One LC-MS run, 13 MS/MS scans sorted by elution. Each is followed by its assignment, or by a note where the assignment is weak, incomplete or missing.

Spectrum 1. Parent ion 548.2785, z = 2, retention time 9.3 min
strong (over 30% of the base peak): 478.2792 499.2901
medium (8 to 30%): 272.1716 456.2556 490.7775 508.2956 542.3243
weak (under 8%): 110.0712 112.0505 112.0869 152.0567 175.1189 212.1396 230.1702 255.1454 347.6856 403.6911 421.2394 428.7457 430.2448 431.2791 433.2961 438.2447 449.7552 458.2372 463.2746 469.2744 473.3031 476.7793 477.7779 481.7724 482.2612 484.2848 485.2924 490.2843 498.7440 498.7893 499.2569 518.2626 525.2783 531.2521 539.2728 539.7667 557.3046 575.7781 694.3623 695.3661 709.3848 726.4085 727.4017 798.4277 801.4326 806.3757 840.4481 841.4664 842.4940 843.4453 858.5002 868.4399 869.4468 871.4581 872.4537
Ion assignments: 175.1189 y1 +R, 272.1716 y2 +P, 456.2556 y4 +PS, 473.3031 b2 +(tmt)-SR, 255.1454 y2-NH3, 438.2447 y4-H2O, 525.2783 y5-H3PO4, 542.3243 b3-H3PO4, 726.4085 b5-H3PO4, 806.3757 b5-H2O, 403.6911 b5-H2O++, 499.2901 p-H3PO4++, 539.2728 p-H2O++, 539.7667 p-NH3++, 112.0869 immonium R-NH3, 230.1702 whole tag
Call: (tmt)-SRS(ph)PSPR (0.95)
Modified residues: a TMT 6/10/11-plex tag on the N-terminus and phosphorylation on S3
Precursor neutral mass: 1094.542 Da
Order not shown by the fragments: S1-R2, P4-S5

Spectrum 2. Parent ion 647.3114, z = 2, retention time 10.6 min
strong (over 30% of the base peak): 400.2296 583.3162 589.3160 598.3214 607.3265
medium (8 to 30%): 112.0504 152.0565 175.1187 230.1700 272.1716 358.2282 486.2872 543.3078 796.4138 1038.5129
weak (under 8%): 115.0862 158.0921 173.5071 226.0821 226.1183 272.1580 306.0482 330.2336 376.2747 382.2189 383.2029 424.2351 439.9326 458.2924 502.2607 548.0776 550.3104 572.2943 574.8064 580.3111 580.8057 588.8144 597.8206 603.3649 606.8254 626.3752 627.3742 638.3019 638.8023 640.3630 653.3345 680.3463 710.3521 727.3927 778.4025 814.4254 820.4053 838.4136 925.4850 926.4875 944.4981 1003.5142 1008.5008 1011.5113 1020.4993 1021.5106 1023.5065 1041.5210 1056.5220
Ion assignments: 175.1187 y1 +R, 400.2296 y3 +PQ, 358.2282 b1 +(tmt)-Q, 486.2872 b2 +Q, 543.3078 b3 +G, 640.3630 b4 +P, 727.3927 b5 +S, 158.0921 y1-NH3, 382.2189 y3-H2O, 383.2029 y3-NH3, 653.3345 y6-H3PO4, 710.3521 y7-H3PO4, 838.4136 y8-H3PO4, 796.4138 b6-H3PO4, 330.2336 a1, 458.2924 a2, 598.3214 p-H3PO4++, 638.3019 p-H2O++, 638.8023 p-NH3++, 226.1183 internal PQ, 230.1700 whole tag
Call: (tmt)-QQGPSS(ph)PQR (0.98)
Modified residues: a TMT 6/10/11-plex tag on the N-terminus and phosphorylation on S6
Protein: Mitogen-activated protein kinase-binding protein 1 (MAPKBP1, O60336)
Precursor neutral mass: 1292.608 Da
Order not shown by the fragments: P7-Q8

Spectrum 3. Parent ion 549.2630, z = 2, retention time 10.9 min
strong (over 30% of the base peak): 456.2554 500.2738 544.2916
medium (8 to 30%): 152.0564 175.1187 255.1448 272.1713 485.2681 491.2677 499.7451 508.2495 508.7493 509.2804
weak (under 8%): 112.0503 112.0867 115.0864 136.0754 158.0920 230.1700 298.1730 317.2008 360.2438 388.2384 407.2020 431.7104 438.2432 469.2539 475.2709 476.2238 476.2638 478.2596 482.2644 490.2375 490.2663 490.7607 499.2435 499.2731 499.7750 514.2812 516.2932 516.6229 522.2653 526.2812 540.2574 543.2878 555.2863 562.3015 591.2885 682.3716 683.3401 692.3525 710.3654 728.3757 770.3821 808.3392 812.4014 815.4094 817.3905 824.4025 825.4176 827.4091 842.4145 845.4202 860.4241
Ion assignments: 175.1187 y1 +R, 272.1713 y2 +P, 456.2554 y4 +PS, 317.2008 b1 +(tmt)-S, 388.2384 b2 +A, 475.2709 b3 +S, 158.0920 y1-NH3, 255.1448 y2-NH3, 438.2432 y4-H2O, 683.3401 y7-H3PO4, 544.2916 b4-H3PO4, 728.3757 b6-H3PO4, 808.3392 b6-H2O, 360.2438 a2, 500.2738 p-H3PO4++, 540.2574 p-H2O++, 112.0867 immonium R-NH3, 230.1700 whole tag
Call: (tmt)-SASS(ph)PSPR (0.90); else (tmt)-SASSPS(ph)PR (0.05)
Too few site-determining ions to place the modification firmly.
Modified residues: a TMT 6/10/11-plex tag on the N-terminus and phosphorylation on S4
Protein: E3 ubiquitin-protein ligase TRIP12 (TRIP12, Q14669)
Precursor neutral mass: 1096.511 Da
Order not shown by the fragments: P5-S6

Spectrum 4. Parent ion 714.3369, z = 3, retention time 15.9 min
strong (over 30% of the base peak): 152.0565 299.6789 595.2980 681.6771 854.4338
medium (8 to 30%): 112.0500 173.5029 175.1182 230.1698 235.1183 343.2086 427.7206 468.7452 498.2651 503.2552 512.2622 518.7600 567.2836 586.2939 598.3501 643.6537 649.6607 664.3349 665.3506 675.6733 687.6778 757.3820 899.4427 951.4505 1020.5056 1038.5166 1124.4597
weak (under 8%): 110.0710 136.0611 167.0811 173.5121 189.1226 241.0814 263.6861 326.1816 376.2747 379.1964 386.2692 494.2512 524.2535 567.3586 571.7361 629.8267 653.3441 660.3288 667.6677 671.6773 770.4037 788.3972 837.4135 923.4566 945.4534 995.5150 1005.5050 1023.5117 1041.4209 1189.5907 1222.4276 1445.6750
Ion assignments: 175.1182 y1 +R, 343.2086 y3 +PA, 660.3288 y6 +TSE, 757.3820 y7 +P, 379.1964 y7++, 854.4338 y8 +P, 427.7206 y8++, 386.2692 b1 +(tmt)-R, 598.3501 b3 +PD, 299.6789 b3++, 468.7452 b7++, 1023.5117 b8 +S, 512.2622 b8++, 326.1816 y3-NH3, 837.4135 y8-NH3, 923.4566 y9-H3PO4, 1020.5056 y10-H3PO4, 1445.6750 y15-H3PO4, 1005.5050 b8-H2O, 503.2552 b8-H2O++, 1189.5907 b10-H3PO4, 595.2980 b10-H3PO4++, 899.4427 b16-H3PO4++, 995.5150 a8, 681.6771 p-H3PO4+++, 110.0710 immonium H, 230.1698 whole tag
Call: (tmt)-RPDHSGGSPS(ph)PPTSEPAR (0.98)
Modified residues: a TMT 6/10/11-plex tag on the N-terminus and phosphorylation on S10
Protein: Smad nuclear-interacting protein 1 (SNIP1, Q8TAD8)
Precursor neutral mass: 2139.989 Da
Order not shown by the fragments: P2-D3, H4-G7, P9-S10, T13-E15, P16-A17

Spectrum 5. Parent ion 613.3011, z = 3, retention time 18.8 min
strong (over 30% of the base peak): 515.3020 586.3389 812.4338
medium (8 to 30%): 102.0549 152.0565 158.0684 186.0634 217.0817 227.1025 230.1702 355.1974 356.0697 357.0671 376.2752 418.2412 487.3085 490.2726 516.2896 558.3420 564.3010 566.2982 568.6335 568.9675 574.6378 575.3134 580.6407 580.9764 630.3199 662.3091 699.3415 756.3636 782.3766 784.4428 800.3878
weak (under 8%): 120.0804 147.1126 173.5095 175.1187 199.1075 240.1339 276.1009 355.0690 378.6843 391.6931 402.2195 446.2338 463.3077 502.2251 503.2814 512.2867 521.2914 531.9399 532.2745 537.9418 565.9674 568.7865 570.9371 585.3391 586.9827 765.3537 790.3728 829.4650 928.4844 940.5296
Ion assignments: 175.1187 y1 +R, 662.3091 y13++, 515.3020 b3 +(tmt)-GLD, 630.3199 b4 +D, 502.2251 y10-NH3++, 512.2867 y11-H3PO4++, 699.3415 b5-H2O, 800.3878 b6-H2O, 487.3085 a3, 580.6407 p-H3PO4+++, 240.1339 internal PAA, 230.1702 whole tag, 580.9764 p-H3PO4+++ M+1
Call: (tmt)-GLDDSTGGTPLT(ph)PAAR (0.50); else (tmt)-GLDDS(ph)TGGTPLTPAAR (0.25); else (tmt)-GLDDSTGGT(ph)PLTPAAR (0.10); else something else (0.15)
Too few site-determining ions to place the modification firmly.
Protein: Nuclear distribution protein nudE homolog 1 (NDE1, Q9NXR1)
Precursor neutral mass: 1836.881 Da

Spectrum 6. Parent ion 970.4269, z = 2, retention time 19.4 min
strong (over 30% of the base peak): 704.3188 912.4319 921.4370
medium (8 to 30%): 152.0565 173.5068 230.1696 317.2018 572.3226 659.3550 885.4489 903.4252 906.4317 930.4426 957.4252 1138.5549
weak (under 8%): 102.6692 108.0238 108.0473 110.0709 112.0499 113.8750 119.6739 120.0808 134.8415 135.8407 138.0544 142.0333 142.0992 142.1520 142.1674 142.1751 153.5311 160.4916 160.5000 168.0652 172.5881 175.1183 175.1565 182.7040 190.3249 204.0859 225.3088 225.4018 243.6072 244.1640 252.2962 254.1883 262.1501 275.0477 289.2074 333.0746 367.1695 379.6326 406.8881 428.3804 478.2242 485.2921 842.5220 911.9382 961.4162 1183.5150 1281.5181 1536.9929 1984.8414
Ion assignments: 175.1183 y1 +R, 262.1501 y2 +S, 478.2242 y4 +SE, 704.3188 y6 +PE, 317.2018 b1 +(tmt)-S, 485.2921 b3 +PA, 572.3226 b4 +S, 659.3550 b5 +S, 885.4489 b7 +PE, 957.4252 y9-H3PO4, 1183.5150 y11-H3PO4, 1138.5549 b10-H3PO4, 289.2074 a1, 921.4370 p-H3PO4++, 961.4162 p-H2O++, 230.1696 whole tag
Call: (tmt)-SPASSPEPSS(ph)PESESR (0.90); else (tmt)-SPASSPEPS(ph)SPESESR (0.05)
Too few site-determining ions to place the modification firmly.
Modified residues: a TMT 6/10/11-plex tag on the N-terminus and phosphorylation on S10
Protein: PH and SEC7 domain-containing protein 4 (PSD4, Q8NDX1)
Precursor neutral mass: 1938.839 Da
Order not shown by the fragments: P2-A3, P6-E7, P8-S10, P11-E12, S13-E14

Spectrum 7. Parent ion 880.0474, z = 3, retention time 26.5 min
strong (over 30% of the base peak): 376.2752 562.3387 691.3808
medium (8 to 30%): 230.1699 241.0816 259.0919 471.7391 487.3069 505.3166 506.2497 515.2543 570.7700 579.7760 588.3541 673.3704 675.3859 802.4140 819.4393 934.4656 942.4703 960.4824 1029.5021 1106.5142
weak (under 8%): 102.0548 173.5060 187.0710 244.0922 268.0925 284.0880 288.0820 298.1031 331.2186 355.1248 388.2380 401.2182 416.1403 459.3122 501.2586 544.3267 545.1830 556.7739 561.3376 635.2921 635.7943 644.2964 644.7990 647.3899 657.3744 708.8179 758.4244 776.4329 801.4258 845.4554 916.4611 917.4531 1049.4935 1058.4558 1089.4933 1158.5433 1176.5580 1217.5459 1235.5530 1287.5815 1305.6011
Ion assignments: 376.2752 y1 +K(tmt), 505.3166 y2 +E, 562.3387 y3 +G, 691.3808 y4 +E, 819.4393 y5 +Q, 934.4656 y6 +D, 1049.4935 y7 +D, 1106.5142 y8 +G, 1235.5530 y9 +E, 331.2186 b1 +(tmt)-T, 388.2380 b2 +G, 487.3069 b3 +V, 588.3541 b4 +T, 675.3859 b5 +S, 776.4329 b6 +T, 1058.4558 b8 +S(ph)D, 544.3267 y3-H2O, 673.3704 y4-H2O, 801.4258 y5-H2O, 802.4140 y5-NH3, 401.2182 y5-H2O++, 916.4611 y6-H2O, 1089.4933 y8-NH3, 1217.5459 y9-H2O, 657.3744 b5-H2O, 758.4244 b6-H2O, 845.4554 b7-H3PO4, 960.4824 b8-H3PO4, 1176.5580 b10-H3PO4, 1305.6011 b11-H3PO4, 459.3122 a3, 647.3899 a5, 187.0710 internal EG, 241.0816 internal EE-H2O, 244.0922 internal DQ, 259.0919 internal EE, 288.0820 internal GDD, 416.1403 internal GDDQ, 102.0548 immonium E, 230.1699 whole tag
Call: (tmt)-TGVTSTS(ph)DSEEEGDDQEGEK(tmt) (0.90)
Modified residues: a TMT 6/10/11-plex tag on the N-terminus, phosphorylation on S7 and a TMT 6/10/11-plex tag on K20
Protein: PC4 and SFRS1-interacting protein (PSIP1, O75475)
Precursor neutral mass: 2637.120 Da
Order not shown by the fragments: S7-D8, S9-E11

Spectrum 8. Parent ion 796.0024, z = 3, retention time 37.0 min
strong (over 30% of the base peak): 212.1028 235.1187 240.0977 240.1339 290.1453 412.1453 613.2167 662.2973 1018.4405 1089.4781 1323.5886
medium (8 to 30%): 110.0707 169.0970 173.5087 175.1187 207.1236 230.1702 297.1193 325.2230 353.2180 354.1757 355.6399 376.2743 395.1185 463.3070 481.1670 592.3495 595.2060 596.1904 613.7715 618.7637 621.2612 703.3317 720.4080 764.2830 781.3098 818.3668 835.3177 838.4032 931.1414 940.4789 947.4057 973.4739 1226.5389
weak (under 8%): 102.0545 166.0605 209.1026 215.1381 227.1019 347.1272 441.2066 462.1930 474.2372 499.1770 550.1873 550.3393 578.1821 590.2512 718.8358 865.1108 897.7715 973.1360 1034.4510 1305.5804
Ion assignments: 175.1187 y1 +R, 290.1453 y2 +D, 462.1930 y4 +GD, 590.2512 y5 +Q, 703.3317 y6 +I, 818.3668 y7 +D, 947.4057 y8 +E, 1018.4405 y9 +A, 1089.4781 y10 +A, 1226.5389 y11 +H, 613.7715 y11++, 1323.5886 y12 +P, 662.2973 y12++, 718.8358 y13++ +I, 838.4032 y16++ +PAA, 1305.5804 y12-H2O, 240.0977 b2-H3PO4, 297.1193 b3-H3PO4, 412.1453 b4-H3PO4, 499.1770 b5-H3PO4, 613.2167 b6-H3PO4, 781.3098 b8-H3PO4, 169.0970 internal PA, 207.1236 internal PH-CO, 209.1026 internal HA, 212.1028 internal NP, 235.1187 internal PH, 240.1339 internal PAA, 353.2180 internal PAAI, 354.1757 internal NPAA, 621.2612 internal PHAAED, 102.0545 immonium E, 110.0707 immonium H
Call: (ac)-S(ph)QGDSNPAAIPHAAEDIQGDDR (0.99)
Modified residues: acetylation on the N-terminus and phosphorylation on S1
Protein: Platelet-activating factor acetylhydrolase IB subunit alpha2 (PAFAH1B2, P68402)
Precursor neutral mass: 2384.985 Da
Order not shown by the fragments: S1-N6, P7-A9, G19-D20

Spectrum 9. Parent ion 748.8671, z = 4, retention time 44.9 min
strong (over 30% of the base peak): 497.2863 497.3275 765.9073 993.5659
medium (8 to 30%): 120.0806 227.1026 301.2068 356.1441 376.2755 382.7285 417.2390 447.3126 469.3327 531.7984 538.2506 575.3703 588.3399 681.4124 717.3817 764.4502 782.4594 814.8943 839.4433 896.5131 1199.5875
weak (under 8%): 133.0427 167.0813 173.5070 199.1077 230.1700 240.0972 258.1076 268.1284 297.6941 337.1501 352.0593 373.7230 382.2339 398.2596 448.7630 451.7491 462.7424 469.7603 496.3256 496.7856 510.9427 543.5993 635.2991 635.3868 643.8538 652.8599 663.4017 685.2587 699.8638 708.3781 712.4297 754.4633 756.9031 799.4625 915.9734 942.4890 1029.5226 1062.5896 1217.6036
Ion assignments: 376.2755 y1 +K(tmt), 447.3126 y2 +A, 575.3703 y3 +Q, 712.4297 y4 +H, 799.4625 y5 +S, 896.5131 y6 +P, 448.7630 y6++, 993.5659 y7 +P, 497.2863 y7++, 814.8943 y12++, 543.5993 y12+++, 301.2068 b1 +(tmt)-A, 398.2596 b2 +P, 497.3275 b3 +V, 681.4124 b5 +PS, 782.4594 b6 +T, 942.4890 b7 +C(cam), 1029.5226 b8 +S, 1217.6036 b10 +ST, 1062.5896 y8-H3PO4, 531.7984 y8-H3PO4++, 588.3399 y9-H3PO4++, 652.8599 y10-H3PO4++, 717.3817 y11-H3PO4++, 765.9073 y12-H3PO4++, 839.4433 y13-H3PO4++, 663.4017 b5-H2O, 764.4502 b6-H2O, 1199.5875 b10-H2O, 469.3327 a3, 754.4633 a6, 199.1077 internal PE-CO, 227.1026 internal PE, 356.1441 internal PEE, 120.0806 immonium F, 133.0427 immonium C(cam), 230.1700 whole tag
Call: (tmt)-APVPSTC(cam)SSTFPEELS(ph)PPSHQAK(tmt) (0.99)
Modified residues: a TMT 6/10/11-plex tag on the N-terminus, carbamidomethylation on C7, phosphorylation on S16 and a TMT 6/10/11-plex tag on K23
Protein: Nuclear mitotic apparatus protein 1 (NUMA1, Q14980)
Precursor neutral mass: 2991.439 Da
Order not shown by the fragments: P4-S5, S9-T10, P12-S16

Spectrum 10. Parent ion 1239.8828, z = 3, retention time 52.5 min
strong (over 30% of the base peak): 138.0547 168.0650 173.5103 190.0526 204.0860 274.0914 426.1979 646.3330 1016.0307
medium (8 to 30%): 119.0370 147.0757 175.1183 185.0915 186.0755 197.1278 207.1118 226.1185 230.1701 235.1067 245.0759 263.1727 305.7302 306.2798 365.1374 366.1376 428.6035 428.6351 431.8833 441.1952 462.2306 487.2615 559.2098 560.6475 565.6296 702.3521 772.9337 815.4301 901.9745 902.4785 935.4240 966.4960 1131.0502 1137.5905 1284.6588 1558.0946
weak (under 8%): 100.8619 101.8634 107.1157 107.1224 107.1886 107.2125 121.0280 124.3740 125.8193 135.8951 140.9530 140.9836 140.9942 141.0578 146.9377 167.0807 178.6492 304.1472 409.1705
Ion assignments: 175.1183 y1 +R, 487.2615 y5, 702.3521 y8 +GSA, 815.4301 y9 +L, 772.9337 y14++, 901.9745 y16++ +EE, 966.4960 y17++ +E, 1016.0307 y18++ +V, 190.0526 b1 +(ac)-M(ox), 230.1701 whole tag, 902.4785 y16++ M+1
Call: (ac)-M(ox)LDPS(ph)SSEEESDEIVEEESGK(tmt)EVLGSAPSGAR (0.30); else (ac)-M(ox)LDPSSSEEES(ph)DEIVEEESGK(tmt)EVLGSAPSGAR (0.25); else (ac)-M(ox)LDPSSS(ph)EEESDEIVEEESGK(tmt)EVLGSAPSGAR (0.15); else (ac)-M(ox)LDPSS(ph)SEEESDEIVEEESGK(tmt)EVLGSAPSGAR (0.15)
Too few site-determining ions to place the modification firmly.
Protein: Calcium-dependent secretion activator 1 (CADPS, Q9ULU8)
Precursor neutral mass: 3716.627 Da

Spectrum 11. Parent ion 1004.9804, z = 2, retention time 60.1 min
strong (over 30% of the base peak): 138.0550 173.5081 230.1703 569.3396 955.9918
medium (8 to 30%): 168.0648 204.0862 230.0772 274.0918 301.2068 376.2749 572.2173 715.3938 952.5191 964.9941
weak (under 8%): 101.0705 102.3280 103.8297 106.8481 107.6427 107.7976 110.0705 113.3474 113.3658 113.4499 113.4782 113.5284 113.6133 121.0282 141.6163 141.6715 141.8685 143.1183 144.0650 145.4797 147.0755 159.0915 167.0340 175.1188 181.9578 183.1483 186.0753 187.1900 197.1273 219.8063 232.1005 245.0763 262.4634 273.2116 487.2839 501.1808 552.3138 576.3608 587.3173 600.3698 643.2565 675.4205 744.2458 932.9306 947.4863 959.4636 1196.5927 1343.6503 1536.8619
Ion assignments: 175.1188 y1 +R, 569.3396 y5, 301.2068 b1 +(tmt)-A, 487.2839 b2 +W, 600.3698 b3 +L, 715.3938 b4 +D, 959.4636 b6 +ED, 552.3138 y5-NH3, 952.5191 y9-H3PO4, 1196.5927 y11-H3PO4, 273.2116 a1, 955.9918 p-H3PO4++, 159.0915 immonium W, 230.1703 whole tag
Call: (tmt)-AWLDEDSNLS(ph)PSPLR (0.60); else (tmt)-AWLDEDS(ph)NLSPSPLR (0.35)
Too few site-determining ions to place the modification firmly.
Protein: INO80 complex subunit B (INO80B, Q9C086)
Precursor neutral mass: 2007.946 Da

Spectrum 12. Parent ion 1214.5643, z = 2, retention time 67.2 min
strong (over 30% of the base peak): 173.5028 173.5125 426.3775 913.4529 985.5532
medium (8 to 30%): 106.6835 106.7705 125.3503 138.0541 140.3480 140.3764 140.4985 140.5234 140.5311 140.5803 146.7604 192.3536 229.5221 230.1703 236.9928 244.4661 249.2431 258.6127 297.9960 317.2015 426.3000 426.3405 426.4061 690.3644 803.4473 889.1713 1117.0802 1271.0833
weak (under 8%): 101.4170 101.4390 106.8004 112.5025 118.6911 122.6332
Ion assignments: 913.4529 y8, 317.2015 b1 +(tmt)-S, 690.3644 b4 +PFE, 803.4473 b5 +I, 985.5532 b7-H3PO4, 230.1703 whole tag
Call: (tmt)-SPFEIIS(ph)PPAS(ph)PPEMVGQR (0.90)
Modified residues: a TMT 6/10/11-plex tag on the N-terminus, phosphorylation on S7 and phosphorylation on S11
Protein: Microtubule-associated protein 1A (MAP1A, P78559)
Precursor neutral mass: 2427.114 Da
Order not shown by the fragments: P2-E4, I6-S11, P12-R19

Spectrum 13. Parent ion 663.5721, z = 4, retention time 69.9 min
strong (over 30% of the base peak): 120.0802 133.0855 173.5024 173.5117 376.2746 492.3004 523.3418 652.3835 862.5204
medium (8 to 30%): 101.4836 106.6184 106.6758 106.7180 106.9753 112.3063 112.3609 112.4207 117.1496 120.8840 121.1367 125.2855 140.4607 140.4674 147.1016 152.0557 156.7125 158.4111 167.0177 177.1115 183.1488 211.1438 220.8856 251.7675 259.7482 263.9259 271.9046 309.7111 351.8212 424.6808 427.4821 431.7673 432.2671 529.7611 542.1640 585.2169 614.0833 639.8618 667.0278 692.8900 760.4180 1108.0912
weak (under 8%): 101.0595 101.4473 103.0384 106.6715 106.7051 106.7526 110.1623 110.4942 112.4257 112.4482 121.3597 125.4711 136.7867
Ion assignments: 376.2746 y1 +K(tmt), 523.3418 y2 +F, 652.3835 y3 +E, 862.5204 y5 +PL, 431.7673 y5++, 492.3004 b2 +(tmt)-VY, 760.4180 b5 +PNG, 120.0802 immonium F, 432.2671 y5++ M+1
Call: (tmt)-VYPNGAEDES(ph)AEAFPLEFK(tmt) (0.90)
Modified residues: a TMT 6/10/11-plex tag on the N-terminus, phosphorylation on S10 and a TMT 6/10/11-plex tag on K19
Protein: Pro-opiomelanocortin (POMC, P01189)
Precursor neutral mass: 2650.259 Da
Order not shown by the fragments: V1-Y2, P3-G5, A6-F14, P15-L16

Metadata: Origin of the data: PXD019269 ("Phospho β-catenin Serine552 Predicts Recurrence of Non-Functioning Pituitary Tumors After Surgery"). This one is from Homo sapiens. Sample conditions: material: pituitary tumour tissue; clinical group: non-functioning pituitary tumour; extract: TiO2 phosphopeptide enrichment; tmt channels: non-invasive/non-recurrent (126), invasive (127, 129), recurrent (130); fraction: bRPLC fraction 2. Digested with trypsin. Setup: LTQ Orbitrap, HCD.